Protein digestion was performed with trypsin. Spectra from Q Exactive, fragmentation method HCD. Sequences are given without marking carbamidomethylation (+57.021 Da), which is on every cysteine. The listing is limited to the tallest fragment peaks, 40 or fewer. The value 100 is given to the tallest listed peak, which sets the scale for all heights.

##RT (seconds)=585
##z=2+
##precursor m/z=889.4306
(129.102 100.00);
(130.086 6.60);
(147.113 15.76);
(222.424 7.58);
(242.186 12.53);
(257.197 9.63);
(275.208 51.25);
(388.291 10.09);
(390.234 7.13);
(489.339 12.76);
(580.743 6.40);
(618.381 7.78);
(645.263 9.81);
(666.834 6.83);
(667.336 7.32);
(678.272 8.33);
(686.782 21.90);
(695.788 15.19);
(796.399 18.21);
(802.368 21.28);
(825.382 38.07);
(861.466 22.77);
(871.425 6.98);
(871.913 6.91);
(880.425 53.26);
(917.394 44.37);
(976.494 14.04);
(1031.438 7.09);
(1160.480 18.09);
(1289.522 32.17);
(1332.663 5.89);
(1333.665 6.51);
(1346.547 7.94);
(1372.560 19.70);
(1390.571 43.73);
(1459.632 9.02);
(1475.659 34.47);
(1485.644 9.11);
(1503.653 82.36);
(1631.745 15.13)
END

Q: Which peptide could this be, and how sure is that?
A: GETSGRVDDNEETIKK - 0.99

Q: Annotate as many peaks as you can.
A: 147.113 = y1; 275.208 = y2; 388.291 = y3; 489.339 = y4; 618.381 = y5; 861.466 = y7; 976.494 = y8; 796.399 = y14 2+; 802.368 = b8; 917.394 = b9; 1031.438 = b10; 1160.480 = b11; 580.743 = b11 2+; 1289.522 = b12; 645.263 = b12 2+; 1390.571 = b13; 695.788 = b13 2+; 1503.653 = b14; 1631.745 = b15; 129.102 = y1-H2O; 130.086 = y1-NH3; 257.197 = y2-H2O; 1372.560 = b13-H2O; 686.782 = b13-H2O 2+; 1485.644 = b14-H2O; 1475.659 = a14; 880.425 = precursor-H2O 2+; 242.186 = int. IK

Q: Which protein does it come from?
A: Adenylate kinase isoenzyme 1 (AK1, P00568), residues 133 to 148.

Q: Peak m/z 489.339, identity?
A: The ion y4 accounts for m/z 489.339: the last 4 residues (TIKK), charge 1+.

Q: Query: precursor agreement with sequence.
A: Using the theoretical m/z of 889.4318, one obtains an error of -1.3 ppm.